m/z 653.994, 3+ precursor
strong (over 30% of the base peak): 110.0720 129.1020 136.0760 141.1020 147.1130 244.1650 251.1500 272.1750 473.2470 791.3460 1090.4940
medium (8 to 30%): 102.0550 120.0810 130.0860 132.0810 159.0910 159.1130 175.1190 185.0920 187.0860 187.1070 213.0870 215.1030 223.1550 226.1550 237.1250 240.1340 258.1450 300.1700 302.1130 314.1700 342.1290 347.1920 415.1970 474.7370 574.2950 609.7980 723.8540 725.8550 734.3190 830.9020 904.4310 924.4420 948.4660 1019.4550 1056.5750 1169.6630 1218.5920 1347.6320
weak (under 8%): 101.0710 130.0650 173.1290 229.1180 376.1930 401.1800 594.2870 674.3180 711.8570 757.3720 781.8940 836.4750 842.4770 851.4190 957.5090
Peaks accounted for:
175.1190 → y1
376.1930 → y4
473.2470 → y5
237.1250 → y5^2+
574.2950 → y6
734.3190 → y7
791.3460 → y8
904.4310 → y9
1019.4550 → y10
1090.4940 → y11
1218.5920 → y12
609.7980 → y12^2+
1347.6320 → y13
674.3180 → y13^2+
723.8540 → y14^2+
830.9020 → y16^2+
300.1700 → b2
415.1970 → b3
272.1750 → a2
314.1700 → int. DVV
401.1800 → int. WDV
102.0550 → E immonium
159.0910 → W immonium
Proposed peptide: IWDVVEKADIGC(cam)TPGSGR
Assignment confidence: 99%
Mods: carbamidomethylation on C12 | Molecular formula: C84H134N24O28S | Explained intensity: 36% | Backbone bonds with an ion: 14 of 17 | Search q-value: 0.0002 | Organism: Bos taurus

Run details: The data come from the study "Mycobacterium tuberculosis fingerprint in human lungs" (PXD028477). The study's record names Homo sapiens and Mycobacterium tuberculosis H37Rv. The sample: material: exhaled breath condensate; extract: total protein, trypsin digest. The digestion used trypsin. Acquired on Q Exactive HF-X.